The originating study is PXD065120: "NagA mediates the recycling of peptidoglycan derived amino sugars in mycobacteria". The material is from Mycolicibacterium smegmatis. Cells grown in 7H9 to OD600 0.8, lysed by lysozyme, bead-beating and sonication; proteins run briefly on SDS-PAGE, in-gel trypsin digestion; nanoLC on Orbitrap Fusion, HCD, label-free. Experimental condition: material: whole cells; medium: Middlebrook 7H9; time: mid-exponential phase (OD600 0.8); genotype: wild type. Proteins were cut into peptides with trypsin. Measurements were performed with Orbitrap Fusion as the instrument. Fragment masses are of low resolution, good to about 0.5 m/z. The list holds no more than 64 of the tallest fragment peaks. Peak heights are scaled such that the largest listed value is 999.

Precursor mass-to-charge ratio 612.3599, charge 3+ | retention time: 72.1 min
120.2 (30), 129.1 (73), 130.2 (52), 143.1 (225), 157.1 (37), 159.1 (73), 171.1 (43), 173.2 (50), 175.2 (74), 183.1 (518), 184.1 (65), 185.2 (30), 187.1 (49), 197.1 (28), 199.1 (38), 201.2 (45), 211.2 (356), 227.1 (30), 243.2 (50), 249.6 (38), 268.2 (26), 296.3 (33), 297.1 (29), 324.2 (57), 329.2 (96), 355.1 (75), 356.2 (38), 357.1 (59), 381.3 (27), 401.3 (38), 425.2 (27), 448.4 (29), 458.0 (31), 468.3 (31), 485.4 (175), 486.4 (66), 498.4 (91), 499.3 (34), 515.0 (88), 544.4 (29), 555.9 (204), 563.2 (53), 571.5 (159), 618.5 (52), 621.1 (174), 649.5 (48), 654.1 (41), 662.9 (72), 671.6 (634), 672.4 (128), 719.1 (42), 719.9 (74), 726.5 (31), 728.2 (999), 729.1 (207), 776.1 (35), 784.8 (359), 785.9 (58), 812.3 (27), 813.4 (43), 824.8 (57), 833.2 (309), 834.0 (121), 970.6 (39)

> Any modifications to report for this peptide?
No reportable modification.

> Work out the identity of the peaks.
143.1 (a2), 157.1 (y1-H2O), 159.1 (imm. W), 171.1 (b2), 175.2 (y1), 268.2 (b3), 329.2 (y3), 381.3 (b4), 468.3 (y4-NH3), 485.4 (y4), 486.4 (y4+i), 515.0 (y8^2), 555.9 (y14^3), 571.5 (y9^2), 618.5 (b11^2), 621.1 (y10^2), 671.6 (y11^2), 728.2 (y12^2), 784.8 (y13^2), 833.2 (y14^2)

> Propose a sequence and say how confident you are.
GIPIITVINKWDRPGR
Probability correct: 99%
Competing matches: none in contention

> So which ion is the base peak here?
Identity of m/z 728.2: y12^2 - the last 12 residues (ITVINKWDRPGR), charge 2+.

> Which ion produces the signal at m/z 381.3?
That's b4 at m/z 381.3, in other words the first 4 residues (GIPI), charge 1+.

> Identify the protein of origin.
Peptide chain release factor 3 (prfC, I7F834), residues 158 to 173.